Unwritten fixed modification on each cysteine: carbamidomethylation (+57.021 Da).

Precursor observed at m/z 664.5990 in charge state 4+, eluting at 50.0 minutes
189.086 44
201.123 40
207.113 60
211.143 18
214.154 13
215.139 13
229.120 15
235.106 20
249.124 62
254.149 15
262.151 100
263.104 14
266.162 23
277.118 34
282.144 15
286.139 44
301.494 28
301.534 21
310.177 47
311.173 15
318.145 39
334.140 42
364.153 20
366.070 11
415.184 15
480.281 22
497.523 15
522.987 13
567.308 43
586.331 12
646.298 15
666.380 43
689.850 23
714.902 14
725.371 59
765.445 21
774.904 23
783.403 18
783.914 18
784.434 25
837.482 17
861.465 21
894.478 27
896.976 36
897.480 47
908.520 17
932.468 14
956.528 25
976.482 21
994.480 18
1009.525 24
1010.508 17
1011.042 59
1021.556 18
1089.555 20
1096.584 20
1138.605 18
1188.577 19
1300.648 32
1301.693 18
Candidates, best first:
1. TSFEGIDIAGVHKYKDEVVSGLYK (confident, 99%)
Chemical formula: C121H187N29O38; Precursor mass error: +2.9 ppm; Backbone bonds with an ion: 12 of 23; From protein: Dihydrolipoyl dehydrogenase (lpdA, A0ABY6I409); Location: 77-100
Fragment ions:
189.086 b2
286.139 int GID
310.177 y2
318.145 b3-H2O
334.140 int FEG
415.184 int EGID
480.281 y4
567.308 y5
666.380 y6
714.902 y12++
765.445 y7
774.904 y13-NH3++
861.465 y15++
894.478 y8
896.976 y16++
897.480 y16++ M+1
1009.525 y9
1011.042 y18++

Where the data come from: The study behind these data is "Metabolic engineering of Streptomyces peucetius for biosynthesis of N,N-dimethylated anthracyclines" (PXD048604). Organism of origin: Streptomyces peucetius subsp. caesius. Proteins were digested with trypsin. Measured on Q Exactive HF (HCD).